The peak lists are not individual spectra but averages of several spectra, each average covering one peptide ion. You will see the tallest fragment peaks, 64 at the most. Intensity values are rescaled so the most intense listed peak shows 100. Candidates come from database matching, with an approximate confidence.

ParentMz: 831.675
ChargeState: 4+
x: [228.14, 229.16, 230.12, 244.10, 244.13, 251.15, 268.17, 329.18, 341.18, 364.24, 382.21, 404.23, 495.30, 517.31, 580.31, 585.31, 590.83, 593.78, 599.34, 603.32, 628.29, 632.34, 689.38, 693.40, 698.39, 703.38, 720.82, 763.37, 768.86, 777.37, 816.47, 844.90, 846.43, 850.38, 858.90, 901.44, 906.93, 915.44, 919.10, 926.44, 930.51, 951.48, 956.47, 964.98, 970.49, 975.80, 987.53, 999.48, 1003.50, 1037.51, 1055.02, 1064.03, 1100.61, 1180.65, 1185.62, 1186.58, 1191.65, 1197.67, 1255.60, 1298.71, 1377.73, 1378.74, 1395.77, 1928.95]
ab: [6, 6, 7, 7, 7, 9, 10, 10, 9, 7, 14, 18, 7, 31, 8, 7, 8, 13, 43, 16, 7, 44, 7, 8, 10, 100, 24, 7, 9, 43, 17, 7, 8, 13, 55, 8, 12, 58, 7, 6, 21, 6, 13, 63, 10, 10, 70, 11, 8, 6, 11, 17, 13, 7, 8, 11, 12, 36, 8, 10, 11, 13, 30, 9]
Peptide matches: {"MKQHQSADNSQGQLYIVPTPIGNLADITQR": "99%"}
Molecular formula: C142H231N43O47S; Calculated mass: 3322.6728 Da; Matched intensity: 78%
Peak labels: 404.23 y3+ +TQR, 517.31 y4+ +I, 632.34 y5+ +D, 703.38 y6+ +A, 816.47 y7+ +L, 930.51 y8+ +N, 987.53 y9+ +G, 1100.61 y10+ +I, 1197.67 y11+ +P, 599.34 y11++, 1298.71 y12+ +T, 1395.77 y13+ +P, 698.39 y13++, 720.82 b13++, 777.37 b14++ +L, 858.90 b15++ +Y, 915.44 b16++ +I, 1928.95 b17+ +V, 964.98 b17++, 1064.03 b19++ +PT, 1180.65 y11-NH3+, 590.83 y11-NH3++, 1378.74 y13-NH3+, 689.38 y13-H2O++, 768.86 b14-NH3++, 850.38 b15-NH3++, 906.93 b16-NH3++, 956.47 b17-NH3++, 1055.02 b19-H2O++, 228.14 internal NL, 230.12 internal TQ, 268.17 internal PIG, 382.21 internal PIGN, 495.30 internal PIGNL, 580.31 internal PTPIGN

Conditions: The biological source of the sample is Escherichia coli. Method used for fragmentation: HCD.